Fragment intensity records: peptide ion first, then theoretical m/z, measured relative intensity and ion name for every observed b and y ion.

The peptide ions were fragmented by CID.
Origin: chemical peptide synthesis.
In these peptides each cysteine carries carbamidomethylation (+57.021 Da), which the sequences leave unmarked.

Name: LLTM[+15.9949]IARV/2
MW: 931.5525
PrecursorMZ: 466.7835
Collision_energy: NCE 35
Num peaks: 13
227.1754 7 b2
274.1874 5 y2
328.2231 3 b3
345.2245 8 y3
353.6995 24 y6(2+)
408.2440 18 b7(2+)
410.2415 2 y7(2+)
458.3085 100 y4
588.3425 3 b5
605.3439 4 y5
659.3796 3 b6
706.3916 25 y6
815.4808 2 b7

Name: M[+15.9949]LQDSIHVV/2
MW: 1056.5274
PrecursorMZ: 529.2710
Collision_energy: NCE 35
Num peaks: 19
217.1547 8 y2
234.1525 3 y4(2+)
261.1267 24 b2
354.2136 30 y3
389.1853 35 b3
399.2112 6 y7(2+)
421.1973 58 b7(2+)
455.7533 1 y8(2+)
467.2976 12 y4
470.7315 100 b8(2+)
504.2122 15 b4
554.3297 20 y5
591.2443 6 b5
669.3566 55 y6
704.3284 7 b6
797.4152 53 y7
841.3873 21 b7
910.4993 4 y8
940.4557 4 b8

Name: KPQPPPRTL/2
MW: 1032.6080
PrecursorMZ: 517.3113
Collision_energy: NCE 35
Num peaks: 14
226.1550 26 b2
233.1496 1 y2
292.1818 5 y5(2+)
340.7081 11 y6(2+)
354.2136 12 b3
389.2507 1 y3
401.2401 5 b7(2+)
451.2664 3 b4
453.2638 23 y8(2+)
486.3035 8 y4
583.3562 11 y5
680.4090 100 y6
808.4676 8 y7
905.5203 7 y8

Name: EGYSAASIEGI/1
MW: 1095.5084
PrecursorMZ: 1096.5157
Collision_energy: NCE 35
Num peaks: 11
518.2820 2 y5
579.2409 21 b6
589.3192 9 y6
660.3563 6 y7
666.2729 17 b7
747.3883 17 y8
779.3570 30 b8
908.3996 100 b9
910.4517 16 y9
965.4211 59 b10
967.4731 2 y10

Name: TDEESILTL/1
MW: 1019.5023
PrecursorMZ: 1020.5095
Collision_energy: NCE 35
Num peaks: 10
346.1245 3 b3
459.3177 4 y4
475.1671 11 b4
546.3497 4 y5
562.1991 3 b5
675.2832 47 b6
788.3672 92 b7
804.4349 5 y7
889.4149 100 b8
919.4619 3 y8

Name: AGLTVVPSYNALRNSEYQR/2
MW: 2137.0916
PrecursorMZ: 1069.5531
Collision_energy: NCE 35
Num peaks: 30
343.1976 8 b4
442.2660 20 b5
466.2408 84 y3
541.3344 8 b6
595.2834 4 y4
625.8154 8 y10(2+)
682.3155 28 y5
707.3471 12 y11(2+)
772.4150 8 b15(2+)
796.3584 64 y6
799.3895 88 y13(2+)
848.9237 48 y14(2+)
898.4579 36 y15(2+)
918.4680 12 b17(2+)
948.9818 24 y16(2+)
952.4595 4 y7
1005.5238 72 y17(2+)
1034.0345 20 y18(2+)
1136.5807 12 y9
1186.6466 8 b12
1250.6237 4 y10
1342.7478 40 b13
1413.6870 4 y11
1456.7906 12 b14
1543.8228 8 b15
1597.7717 60 y13
1672.8654 100 b16
1696.8402 8 y14
1835.9286 8 b17
1963.9872 52 b18

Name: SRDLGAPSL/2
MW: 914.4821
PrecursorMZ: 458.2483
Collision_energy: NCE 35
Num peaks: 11
219.1339 2 y2
316.1867 86 y3
349.1850 9 b7(2+)
359.1674 1 b3
387.2238 4 y4
392.7010 21 b8(2+)
444.2453 3 y5
472.2514 4 b4
529.2729 4 b5
600.3100 100 b6
784.3948 7 b8

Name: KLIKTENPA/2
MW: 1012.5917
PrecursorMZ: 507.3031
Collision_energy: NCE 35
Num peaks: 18
187.1077 39 y2
242.1863 6 b2
301.1506 4 y3
330.1716 3 y6(2+)
355.2704 17 b3
357.2314 3 b6(2+)
414.2529 13 b7(2+)
430.1932 22 y4
443.2556 27 y8(2+)
462.7793 100 b8(2+)
483.3653 16 b4
531.2409 5 y5
659.3359 17 y6
713.4556 10 b6
772.4199 44 y7
827.4985 53 b7
885.5040 49 y8
924.5513 5 b8

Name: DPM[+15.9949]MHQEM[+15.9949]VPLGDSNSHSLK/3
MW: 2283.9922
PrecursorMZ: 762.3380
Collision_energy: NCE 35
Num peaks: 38
347.2289 2 y3
386.7010 2 y7(2+)
443.1651 4 b7(2+)
444.2145 6 y8(2+)
472.7253 8 y9(2+)
484.2878 12 y4
491.1629 2 b4
516.6828 20 b8(2+)
529.2673 4 y10(2+)
566.2170 33 b9(2+)
571.3198 10 y5
577.7936 100 y11(2+)
614.7434 10 b10(2+)
627.3279 8 y12(2+)
628.2218 6 b5
671.2855 16 b11(2+)
685.3628 12 y6
699.7961 18 b12(2+)
700.8456 16 y13(2+)
756.2803 22 b6
772.3948 10 y7
800.8256 4 b14(2+)
829.3961 4 y15(2+)
857.8471 16 b15(2+)
885.3229 18 b7
887.4218 14 y8
897.9256 12 y16(2+)
901.3632 4 b16(2+)
944.4432 37 y9
963.4459 6 y17(2+)
969.8926 8 b17(2+)
1032.3584 8 b8
1036.9635 4 y18(2+)
1057.5272 14 y10
1069.9507 12 b19(2+)
1131.4268 35 b9
1154.5801 55 y11
1228.4795 4 b10

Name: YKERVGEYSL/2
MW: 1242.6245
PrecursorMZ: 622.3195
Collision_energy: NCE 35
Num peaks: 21
219.1339 11 y2
292.1656 11 b2
338.6925 8 b5(2+)
382.1973 10 y3
412.2191 10 y7(2+)
421.2082 13 b3
431.7245 10 b7(2+)
511.2399 3 y4
513.2562 80 b8(2+)
540.7878 34 y9(2+)
556.7722 100 b9(2+)
568.2613 7 y5
577.3093 21 b4
667.3297 7 y6
676.3777 21 b5
733.3992 13 b6
823.4308 28 y7
862.4418 64 b7
952.4734 95 y8
1025.5051 34 b8
1112.5371 5 b9

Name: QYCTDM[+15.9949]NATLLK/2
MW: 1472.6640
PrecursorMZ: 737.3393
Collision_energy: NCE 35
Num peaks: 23
260.1969 31 y2
292.1292 12 b2
373.2809 35 y3
452.1598 42 b3
474.3286 67 y4
511.7630 5 y9(2+)
545.3657 23 y5
553.2075 5 b4
591.7783 100 y10(2+)
659.4086 36 y6
668.2344 12 b5
673.3099 23 y11(2+)
806.4440 59 y7
815.2698 5 b6
921.4710 61 y8
929.3128 2 b7
1000.3499 4 b8
1022.5187 83 y9
1101.3976 7 b9
1182.5493 65 y10
1214.4817 8 b10
1327.5657 12 b11
1345.6127 1 y11

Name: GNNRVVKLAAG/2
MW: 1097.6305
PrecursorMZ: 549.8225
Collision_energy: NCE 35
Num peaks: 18
218.1135 3 y3
230.1499 3 y5(2+)
331.1976 4 y4
384.7274 44 b7(2+)
441.2694 54 b8(2+)
442.2157 27 b4
459.2926 15 y5
464.2903 2 y9(2+)
476.7880 87 b9(2+)
512.3065 37 b10(2+)
521.3118 6 y10(2+)
541.2841 20 b5
558.3610 2 y6
640.3525 100 b6
657.4294 14 y7
768.4475 37 b7
881.5316 15 b8
952.5687 4 b9